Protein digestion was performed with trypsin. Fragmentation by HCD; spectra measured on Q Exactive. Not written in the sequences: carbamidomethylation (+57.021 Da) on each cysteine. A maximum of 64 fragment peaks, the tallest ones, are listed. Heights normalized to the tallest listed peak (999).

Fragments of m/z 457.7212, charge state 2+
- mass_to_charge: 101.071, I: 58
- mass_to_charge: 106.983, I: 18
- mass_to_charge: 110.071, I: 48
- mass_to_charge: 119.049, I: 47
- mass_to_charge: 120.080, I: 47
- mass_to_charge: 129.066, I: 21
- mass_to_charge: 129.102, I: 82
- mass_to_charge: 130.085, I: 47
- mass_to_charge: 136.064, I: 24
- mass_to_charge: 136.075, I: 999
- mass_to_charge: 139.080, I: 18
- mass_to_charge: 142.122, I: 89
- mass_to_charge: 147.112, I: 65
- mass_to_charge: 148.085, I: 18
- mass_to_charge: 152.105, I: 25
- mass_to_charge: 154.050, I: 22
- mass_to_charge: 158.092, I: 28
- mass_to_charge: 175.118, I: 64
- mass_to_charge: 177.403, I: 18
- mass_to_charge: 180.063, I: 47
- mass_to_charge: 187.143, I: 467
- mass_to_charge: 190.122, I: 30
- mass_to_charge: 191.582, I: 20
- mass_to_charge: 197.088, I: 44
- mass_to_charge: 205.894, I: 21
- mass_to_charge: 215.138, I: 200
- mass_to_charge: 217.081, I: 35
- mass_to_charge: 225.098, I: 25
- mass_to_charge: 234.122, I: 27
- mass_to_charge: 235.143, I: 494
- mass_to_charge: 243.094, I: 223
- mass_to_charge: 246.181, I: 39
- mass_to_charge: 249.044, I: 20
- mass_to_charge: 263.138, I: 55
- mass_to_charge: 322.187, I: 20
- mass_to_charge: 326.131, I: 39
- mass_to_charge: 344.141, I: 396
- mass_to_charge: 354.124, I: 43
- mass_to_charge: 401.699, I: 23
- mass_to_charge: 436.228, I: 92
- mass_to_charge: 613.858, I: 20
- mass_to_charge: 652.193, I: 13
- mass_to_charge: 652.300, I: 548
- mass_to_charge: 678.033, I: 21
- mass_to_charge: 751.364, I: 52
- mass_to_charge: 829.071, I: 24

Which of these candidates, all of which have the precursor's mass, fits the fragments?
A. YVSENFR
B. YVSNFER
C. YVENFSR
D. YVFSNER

Candidate A, YVSENFR. b and y ions matched: 6 for A, 4 for B, 4 for C and 4 for D.

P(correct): 95%
What each peak is: 175.12 y1, 322.19 y2, 436.23 y3, 652.30 y5, 751.36 y6, 263.14 b2, 158.09 y1-NH3, 235.14 a2, 217.08 internal SE, 120.08 imm(F), 136.08 imm(Y)